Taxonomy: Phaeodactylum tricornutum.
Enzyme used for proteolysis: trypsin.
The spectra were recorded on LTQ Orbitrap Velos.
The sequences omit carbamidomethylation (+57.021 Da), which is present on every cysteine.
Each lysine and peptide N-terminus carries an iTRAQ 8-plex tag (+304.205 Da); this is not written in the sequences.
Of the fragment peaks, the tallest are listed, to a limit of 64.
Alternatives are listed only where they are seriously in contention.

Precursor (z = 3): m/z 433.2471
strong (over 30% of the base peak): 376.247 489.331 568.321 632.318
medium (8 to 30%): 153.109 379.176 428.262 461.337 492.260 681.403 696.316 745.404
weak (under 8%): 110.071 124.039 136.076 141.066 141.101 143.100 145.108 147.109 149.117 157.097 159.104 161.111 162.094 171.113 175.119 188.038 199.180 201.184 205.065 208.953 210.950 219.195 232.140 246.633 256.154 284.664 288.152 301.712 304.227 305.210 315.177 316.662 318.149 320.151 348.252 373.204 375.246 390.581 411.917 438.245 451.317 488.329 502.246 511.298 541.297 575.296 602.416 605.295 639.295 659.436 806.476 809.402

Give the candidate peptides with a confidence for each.
AILGM[Oxidation]LM[Oxidation]GR
Posterior probability: 0.99
Other possibilities: none in contention

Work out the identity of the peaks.
171.113 = internal-LG; 175.119 = y1; 205.065 = internal-GM[Oxidation]; 232.140 = y2; 246.633 = y4(2+); 288.152 = y5-CH4SO(2+); 305.210 = whole tag; 315.177 = y3-CH4SO; 318.149 = internal-LGM[Oxidation]; 320.151 = y5(2+); 348.252 = a1; 376.247 = b1; 379.176 = y3; 411.917 = p-CH4SO(3+); 428.262 = y4-CH4SO; 461.337 = a2; 489.331 = b2; 492.260 = y4; 575.296 = y5-CH4SO; 602.416 = b3; 632.318 = y6-CH4SO; 639.295 = y5; 659.436 = b4; 696.316 = y6; 745.404 = y7-CH4SO; 806.476 = b5; 809.402 = y7

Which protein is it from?
50S ribosomal protein L13 (PTTT1_LOCUS21621, A0A8J9SVG8), residues 43 to 51.

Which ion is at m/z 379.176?
The annotation at m/z 379.176 is y3, which stands for the last 3 residues (MGR), charge 1+.

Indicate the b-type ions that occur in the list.
b1, b2, b3, b4 and b5.

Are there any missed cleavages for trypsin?
Missed sites: 0.